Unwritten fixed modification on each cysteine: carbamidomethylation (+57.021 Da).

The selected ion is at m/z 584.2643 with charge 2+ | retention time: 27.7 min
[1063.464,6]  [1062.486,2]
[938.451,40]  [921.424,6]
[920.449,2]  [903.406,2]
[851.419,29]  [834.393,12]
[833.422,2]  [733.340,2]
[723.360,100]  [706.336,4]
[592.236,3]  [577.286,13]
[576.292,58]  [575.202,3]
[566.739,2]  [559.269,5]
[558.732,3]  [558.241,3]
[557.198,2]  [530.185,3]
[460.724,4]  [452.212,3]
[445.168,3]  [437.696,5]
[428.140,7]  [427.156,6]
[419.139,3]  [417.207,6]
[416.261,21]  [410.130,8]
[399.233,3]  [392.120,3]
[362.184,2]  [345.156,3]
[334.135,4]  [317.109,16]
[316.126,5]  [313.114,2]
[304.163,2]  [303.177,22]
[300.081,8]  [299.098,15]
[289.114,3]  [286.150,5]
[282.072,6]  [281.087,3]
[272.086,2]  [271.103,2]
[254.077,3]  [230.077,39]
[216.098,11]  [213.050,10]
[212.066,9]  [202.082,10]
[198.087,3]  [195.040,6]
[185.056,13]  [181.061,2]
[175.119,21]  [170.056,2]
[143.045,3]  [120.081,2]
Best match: DNSQFCLQR (confidence 0.99)
Chemical formula: C47H74N16O17S; Monoisotopic mass: 1166.5139 Da; Precursor mass error: +0.2 ppm; Explained intensity: 79%; Bond coverage: 7 of 8; Precursor neutral mass: 1166.514 Da; Order not shown by the fragments: D1-N2
Fragment annotation:
m/z 120.081: Imm-F
m/z 175.119: y1
m/z 198.087: internal-SQ-H2O
m/z 202.082: a2
m/z 212.066: b2-H2O
m/z 213.050: b2-NH3
m/z 216.098: internal-SQ
m/z 230.077: b2
m/z 286.150: y2-NH3
m/z 289.114: a3
m/z 299.098: b3-H2O
m/z 300.081: b3-NH3
m/z 303.177: y2
m/z 317.109: b3
m/z 362.184: y5^2
m/z 399.233: y3-NH3
m/z 416.261: y3
m/z 427.156: b4-H2O
m/z 428.140: b4-NH3
m/z 445.168: b4
m/z 460.724: y7-H2O^2
m/z 559.269: y4-NH3
m/z 576.292: y4
m/z 592.236: b5
m/z 706.336: y5-NH3
m/z 723.360: y5
m/z 834.393: y6-NH3
m/z 851.419: y6
m/z 921.424: y7-NH3
m/z 938.451: y7

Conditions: Sample details: run type: standard. Fragmentation = HCD. Source: synthetic peptides.